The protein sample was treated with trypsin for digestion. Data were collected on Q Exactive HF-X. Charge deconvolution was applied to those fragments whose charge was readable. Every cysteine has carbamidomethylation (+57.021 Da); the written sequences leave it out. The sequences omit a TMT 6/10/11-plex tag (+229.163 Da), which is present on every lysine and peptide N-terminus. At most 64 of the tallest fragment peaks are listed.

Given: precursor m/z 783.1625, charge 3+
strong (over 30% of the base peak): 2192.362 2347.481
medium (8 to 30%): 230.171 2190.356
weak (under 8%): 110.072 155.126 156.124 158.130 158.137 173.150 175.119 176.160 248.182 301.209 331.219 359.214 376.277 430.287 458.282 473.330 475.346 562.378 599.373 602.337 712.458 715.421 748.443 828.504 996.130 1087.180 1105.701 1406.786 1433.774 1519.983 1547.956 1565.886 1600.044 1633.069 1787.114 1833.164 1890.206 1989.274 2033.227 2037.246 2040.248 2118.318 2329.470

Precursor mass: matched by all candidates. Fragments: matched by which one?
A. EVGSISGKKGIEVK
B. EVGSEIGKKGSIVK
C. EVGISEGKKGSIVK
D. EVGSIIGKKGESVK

D, i.e. EVGSIIGKKGESVK.

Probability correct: 99%
Fragment assignments: [(376.28, "y1"), (475.35, "y2"), (562.38, "y3"), (748.44, "y5"), (1105.70, "y6"), (1519.98, "y8"), (1633.07, "y9"), (1890.21, "y12"), (1989.27, "y13"), (359.21, "b1"), (458.28, "b2"), (602.34, "b4"), (715.42, "b5"), (828.50, "b6"), (1600.04, "b9"), (331.22, "a1"), (430.29, "a2"), (2347.48, "prec"), (230.17, "cleaved tag")]